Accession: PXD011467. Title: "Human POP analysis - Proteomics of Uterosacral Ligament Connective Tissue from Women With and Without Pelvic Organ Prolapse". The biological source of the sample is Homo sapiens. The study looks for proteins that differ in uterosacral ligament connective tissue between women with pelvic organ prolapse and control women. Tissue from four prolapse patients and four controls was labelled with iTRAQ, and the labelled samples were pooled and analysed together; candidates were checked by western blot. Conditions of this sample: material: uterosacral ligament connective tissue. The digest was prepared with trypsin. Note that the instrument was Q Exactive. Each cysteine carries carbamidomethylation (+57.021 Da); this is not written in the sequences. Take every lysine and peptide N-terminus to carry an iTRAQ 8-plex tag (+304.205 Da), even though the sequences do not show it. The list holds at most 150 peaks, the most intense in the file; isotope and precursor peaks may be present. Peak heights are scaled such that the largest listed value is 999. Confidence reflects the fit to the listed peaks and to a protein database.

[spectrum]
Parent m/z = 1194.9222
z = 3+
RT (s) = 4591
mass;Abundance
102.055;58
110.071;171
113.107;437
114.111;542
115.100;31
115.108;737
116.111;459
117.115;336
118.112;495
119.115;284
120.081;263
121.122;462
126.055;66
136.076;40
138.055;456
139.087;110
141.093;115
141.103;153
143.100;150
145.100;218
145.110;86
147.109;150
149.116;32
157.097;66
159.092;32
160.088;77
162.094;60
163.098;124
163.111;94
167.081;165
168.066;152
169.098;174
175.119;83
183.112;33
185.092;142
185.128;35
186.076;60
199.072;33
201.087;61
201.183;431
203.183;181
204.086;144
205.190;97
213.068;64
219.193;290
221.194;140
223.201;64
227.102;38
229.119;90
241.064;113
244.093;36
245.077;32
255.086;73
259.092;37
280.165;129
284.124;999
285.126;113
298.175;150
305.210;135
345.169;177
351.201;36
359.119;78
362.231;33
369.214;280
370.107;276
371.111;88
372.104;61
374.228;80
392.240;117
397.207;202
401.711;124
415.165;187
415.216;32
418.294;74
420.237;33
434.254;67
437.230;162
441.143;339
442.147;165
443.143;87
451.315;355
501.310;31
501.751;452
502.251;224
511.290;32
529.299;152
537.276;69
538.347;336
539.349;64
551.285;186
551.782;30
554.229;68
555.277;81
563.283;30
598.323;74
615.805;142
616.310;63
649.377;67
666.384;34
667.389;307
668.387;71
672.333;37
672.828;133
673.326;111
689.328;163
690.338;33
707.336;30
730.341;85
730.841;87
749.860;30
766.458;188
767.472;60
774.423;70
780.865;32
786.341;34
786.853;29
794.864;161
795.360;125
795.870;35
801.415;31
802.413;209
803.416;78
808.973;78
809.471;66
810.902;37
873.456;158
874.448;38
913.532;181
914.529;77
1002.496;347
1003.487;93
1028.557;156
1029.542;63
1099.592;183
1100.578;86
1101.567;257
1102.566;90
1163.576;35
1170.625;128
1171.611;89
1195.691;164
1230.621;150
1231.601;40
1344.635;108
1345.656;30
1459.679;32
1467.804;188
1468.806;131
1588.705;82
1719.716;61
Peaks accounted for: 102.06 imm. E | 110.07 imm. H | 113.11 tag reporter | 114.11 tag reporter | 115.11 tag reporter | 116.11 tag reporter | 117.12 tag reporter | 118.11 tag reporter | 119.12 tag reporter | 121.12 tag reporter | 280.17 internal LPS-H2O | 284.12 internal PAD | 285.13 internal PAD isotope | 298.18 internal LPS | 305.21 intact tag | 345.17 b3++ | 359.12 internal END | 369.21 internal PSLA | 392.24 b1 | 397.21 internal PADL | 401.71 b4++ | 415.17 internal MPAD | 437.23 b5++ | 451.32 y1 | 501.31 a2 | 501.75 b6++ | 502.25 b6++ isotope | 511.29 b2-H2O | 529.30 b2 | 538.35 y2 | 539.35 y2 isotope | 551.29 b7++ | 551.78 b7++ isotope | 555.28 internal PSLAAD | 615.81 b8++ | 616.31 b8++ isotope | 649.38 y3-H2O | 667.39 y3 | 668.39 y3 isotope | 672.83 b9++ | 673.33 b9++ isotope | 689.33 b3 | 690.34 b3 isotope | 730.34 b10++ | 730.84 b10++ isotope | 766.46 y4 | 774.42 a4 | 786.34 b11-NH3++ | 794.86 b11++ | 795.36 b11++ isotope | 802.41 b4 | 803.42 b4 isotope | 873.46 b5 | 913.53 y5 | 914.53 y5 isotope | 1002.50 b6 | 1028.56 y6 | 1099.59 y7 | 1101.57 b7 | 1102.57 b7 isotope | 1170.63 y8 | 1230.62 b8 | 1344.64 b9 | 1459.68 b10 | 1467.80 y11 | 1468.81 y11 isotope | 1588.71 b11
Best candidate: SHCIAEVENDEMPADLPSLAADFVESK
Match confidence: 99%
Competing matches: none close
Modified residues: only the fixed ones
Theoretical neutral mass: 3581.7479 Da
Error: -0.9 ppm
Matched intensity: 62%
Bonds covered: 20 of 26
From protein: Albumin (ALB, P02768)
Species: Homo sapiens
Precursor neutral mass: 3581.745 Da
Stretches of unproven order: M12-L16, P17-L19